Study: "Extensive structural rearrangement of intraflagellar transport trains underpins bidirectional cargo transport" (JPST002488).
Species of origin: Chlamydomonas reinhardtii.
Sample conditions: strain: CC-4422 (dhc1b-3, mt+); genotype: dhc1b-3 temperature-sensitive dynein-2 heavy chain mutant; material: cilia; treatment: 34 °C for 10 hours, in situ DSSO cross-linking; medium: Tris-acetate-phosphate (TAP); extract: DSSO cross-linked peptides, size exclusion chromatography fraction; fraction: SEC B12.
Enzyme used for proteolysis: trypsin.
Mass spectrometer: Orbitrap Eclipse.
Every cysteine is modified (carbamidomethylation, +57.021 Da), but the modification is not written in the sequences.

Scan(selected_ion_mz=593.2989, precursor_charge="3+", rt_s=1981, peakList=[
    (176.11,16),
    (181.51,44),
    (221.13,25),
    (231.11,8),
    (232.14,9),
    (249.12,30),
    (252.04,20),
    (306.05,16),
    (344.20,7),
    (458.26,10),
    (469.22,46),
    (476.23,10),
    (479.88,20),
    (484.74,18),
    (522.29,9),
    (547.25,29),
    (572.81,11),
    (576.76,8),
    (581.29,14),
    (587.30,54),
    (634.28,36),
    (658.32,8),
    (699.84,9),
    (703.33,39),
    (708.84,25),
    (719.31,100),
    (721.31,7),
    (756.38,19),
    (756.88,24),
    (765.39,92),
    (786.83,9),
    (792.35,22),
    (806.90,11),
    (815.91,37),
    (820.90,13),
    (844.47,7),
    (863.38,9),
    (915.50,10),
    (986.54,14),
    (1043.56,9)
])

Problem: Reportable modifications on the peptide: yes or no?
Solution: No reportable modification.

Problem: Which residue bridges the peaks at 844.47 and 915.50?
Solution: The step is 71.03; alanine (A) has residue mass 71.04 and matches it.

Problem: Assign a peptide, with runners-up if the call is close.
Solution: FTLTRPAGAAGTSGEEGR
How sure: firm

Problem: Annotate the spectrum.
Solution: 232.14 [y2 +GR], 547.25 [y5 +GEE], 634.28 [y6 +S], 792.35 [y8 +GT], 863.38 [y9 +A], 658.32 [y14(2+)], 708.84 [y15(2+) +T], 765.39 [y16(2+) +L], 815.91 [y17(2+) +T], 249.12 [b2 +FT], 844.47 [b8], 915.50 [b9 +A], 458.26 [b9(2+)], 986.54 [b10 +A], 1043.56 [b11 +G], 522.29 [b11(2+)], 572.81 [b12(2+) +T], 699.84 [y15-H2O(2+)], 756.38 [y16-H2O(2+)], 806.90 [y17-H2O(2+)], 231.11 [b2-H2O], 344.20 [b3-H2O], 221.13 [a2], 587.30 [precursor-H2O(3+)], 756.88 [y16-H2O(2+) isotope]

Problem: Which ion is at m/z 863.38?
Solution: m/z 863.38 represents y9, namely the last 9 residues (AGTSGEEGR), charge 1+.

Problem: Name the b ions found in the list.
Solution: b2, b8, b9, b10, b11 and b12.

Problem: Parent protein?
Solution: RNA 3'-terminal-phosphate cyclase (ATP) (CHLRE_01g053288v5, A0A2K3E872), residues 379 to 396.